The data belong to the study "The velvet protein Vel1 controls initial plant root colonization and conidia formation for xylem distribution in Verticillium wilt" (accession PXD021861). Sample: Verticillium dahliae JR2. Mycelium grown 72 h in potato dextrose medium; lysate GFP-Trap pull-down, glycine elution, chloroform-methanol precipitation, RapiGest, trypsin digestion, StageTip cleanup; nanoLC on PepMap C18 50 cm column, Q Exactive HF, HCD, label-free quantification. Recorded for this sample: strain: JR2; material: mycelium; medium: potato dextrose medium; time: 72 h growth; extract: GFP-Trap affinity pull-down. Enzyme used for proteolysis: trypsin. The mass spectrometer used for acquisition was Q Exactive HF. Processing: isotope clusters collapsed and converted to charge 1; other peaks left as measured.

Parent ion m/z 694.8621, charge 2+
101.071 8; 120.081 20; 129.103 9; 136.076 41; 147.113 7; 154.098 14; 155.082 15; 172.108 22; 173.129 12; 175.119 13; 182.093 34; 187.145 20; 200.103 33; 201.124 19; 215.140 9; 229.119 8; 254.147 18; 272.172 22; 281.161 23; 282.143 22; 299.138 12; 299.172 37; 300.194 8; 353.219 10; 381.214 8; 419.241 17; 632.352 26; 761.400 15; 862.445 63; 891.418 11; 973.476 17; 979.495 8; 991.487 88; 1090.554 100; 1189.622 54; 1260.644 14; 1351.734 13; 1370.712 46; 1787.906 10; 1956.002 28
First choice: QAVVETENVFPR (prob. 99%)
Mods: none
Theoretical neutral mass: 1387.7096 Da
Error: +0.0 ppm
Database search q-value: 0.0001
Measured neutral mass: 1387.710 Da
Order taken from the database: Q1-A2, N8-V9
Interpreted peaks: 175.12 y1, 272.17 y2, 419.24 y3, 632.35 y5, 761.40 y6, 862.45 y7, 991.49 y8, 1090.55 y9, 1189.62 y10, 200.10 b2, 299.17 b3, 973.48 y8-H2O, 182.09 b2-H2O, 281.16 b3-H2O, 282.14 b3-NH3, 381.21 b4-NH3, 101.07 a1, 172.11 a2, 201.12 VE-CO internal, 229.12 VE internal, 120.08 F immonium